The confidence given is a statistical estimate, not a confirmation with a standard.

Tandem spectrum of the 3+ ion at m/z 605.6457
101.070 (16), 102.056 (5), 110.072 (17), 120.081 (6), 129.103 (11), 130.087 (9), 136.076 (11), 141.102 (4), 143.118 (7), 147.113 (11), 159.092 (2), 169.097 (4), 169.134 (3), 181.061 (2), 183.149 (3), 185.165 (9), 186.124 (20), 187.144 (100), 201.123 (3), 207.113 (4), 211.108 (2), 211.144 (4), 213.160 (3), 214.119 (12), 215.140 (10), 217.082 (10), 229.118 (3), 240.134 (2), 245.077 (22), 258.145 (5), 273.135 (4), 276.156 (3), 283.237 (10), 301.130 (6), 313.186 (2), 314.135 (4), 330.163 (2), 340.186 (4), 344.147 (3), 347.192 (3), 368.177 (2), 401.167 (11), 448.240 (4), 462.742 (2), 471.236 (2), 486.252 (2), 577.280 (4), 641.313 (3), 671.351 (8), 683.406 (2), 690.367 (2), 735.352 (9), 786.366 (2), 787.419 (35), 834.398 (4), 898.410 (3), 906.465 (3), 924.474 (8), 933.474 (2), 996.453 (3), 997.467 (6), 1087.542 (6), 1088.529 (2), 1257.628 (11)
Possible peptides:
* TIDEVGIYHPIETAEK, 0.99
Modified residues: none
Intensity explained: 66%
Backbone bonds with an ion: 11 of 15
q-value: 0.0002
Precursor neutral mass: 1813.915 Da
Order not shown by the fragments: T1-I2, E4-I7
Fragment assignments:
E immonium: 102.056
H immonium: 110.072
y1-H2O: 129.103
y1-NH3: 130.087
Y immonium: 136.076
y1: 147.113
int(PI-CO): 183.149
a2: 187.144
int(ID-CO): 201.123
int(PI): 211.144
b2: 215.140
int(DE-CO): 217.082
int(ID): 229.118
int(DE): 245.077
y2-H2O: 258.145
int(YH-CO): 273.135
y2: 276.156
int(YH): 301.130
b3: 330.163
int(PIE): 340.186
int(DEV): 344.147
y3: 347.192
int(DEVG): 401.167
y4: 448.240
y8++: 462.742
int(GIYH): 471.236
y5: 577.280
int(PIETAE): 641.313
y6: 690.367
y7: 787.419
y8-H2O: 906.465
y8: 924.474
y9: 1087.542

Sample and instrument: The sample: organism: Treponema pedis; material: cell pellet. Digestion of the proteins employed trypsin. The measurements were made on Q Exactive.